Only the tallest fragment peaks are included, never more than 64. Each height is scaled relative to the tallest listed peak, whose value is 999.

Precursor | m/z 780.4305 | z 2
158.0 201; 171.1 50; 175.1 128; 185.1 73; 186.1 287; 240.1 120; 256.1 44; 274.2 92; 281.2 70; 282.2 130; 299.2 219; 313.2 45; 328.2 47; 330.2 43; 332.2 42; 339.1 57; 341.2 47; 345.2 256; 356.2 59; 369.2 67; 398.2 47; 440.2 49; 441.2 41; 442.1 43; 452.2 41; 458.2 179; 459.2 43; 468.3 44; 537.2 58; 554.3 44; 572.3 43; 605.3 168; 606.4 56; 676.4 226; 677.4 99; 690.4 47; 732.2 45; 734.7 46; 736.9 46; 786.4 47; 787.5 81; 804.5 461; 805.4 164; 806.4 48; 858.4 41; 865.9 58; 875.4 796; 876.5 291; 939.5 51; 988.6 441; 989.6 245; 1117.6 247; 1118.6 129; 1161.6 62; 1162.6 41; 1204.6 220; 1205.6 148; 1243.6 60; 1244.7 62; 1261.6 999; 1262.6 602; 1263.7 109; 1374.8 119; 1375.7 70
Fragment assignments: y(1) +R at 175.1 | y(2) +V at 274.2 | y(3) +A at 345.2 | y(4) +I at 458.2 | y(5) +F at 605.3 | y(6) +A at 676.4 | y(7) +Q at 804.5 | y(8) +A at 875.4 | y(9) +L at 988.6 | y(10) +E at 1117.6 | y(11) +S at 1204.6 | y(12) +G at 1261.6 | y(13) +L at 1374.8 | b(2) +NA at 186.1 | b(3) +L at 299.2 | b(4) +G at 356.2 | b(6) +SE at 572.3 | y(2)-H2O at 256.1 | y(4)-H2O at 440.2 | y(7)-H2O at 786.4 | y(7)-NH3 at 787.5 | y(8)-NH3 at 858.4 | y(12)-H2O at 1243.6 | y(12)-NH3 at 1244.7 | b(3)-H2O at 281.2 | b(3)-NH3 at 282.2 | b(4)-NH3 at 339.1 | b(6)-H2O at 554.3 | a(2) or y(1)-NH3 at 158.0 | y(4) 13C at 459.2 | y(5) 13C at 606.4 | y(6) 13C at 677.4 | y(7) 13C at 805.4 | y(8) 13C at 876.5 | y(9) 13C at 989.6 | y(10) 13C at 1118.6 | y(11) 13C at 1205.6 | y(12) 13C at 1262.6 | y(13) 13C at 1375.7
Proposed peptide: NALGSELAQAFIAVR
Probability: 99%
PTMs: none
Molecular formula: C69H114N20O21
Share of listed intensity explained: 85%
Bond coverage: 13 of 14
Protein: L-glutamine synthetase (Tery_4681, Q10VS8)
Protein positions: 414-428
Order not fixed by the main ion series: N1-A2

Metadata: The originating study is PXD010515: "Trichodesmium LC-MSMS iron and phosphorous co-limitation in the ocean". The sample was taken from Trichodesmium erythraeum IMS101. Recorded for this sample: strain: IMS101. The protein sample was treated with trypsin for digestion. Data acquired on Orbitrap Fusion. MS2 resolution: low (0.5 m/z tolerance).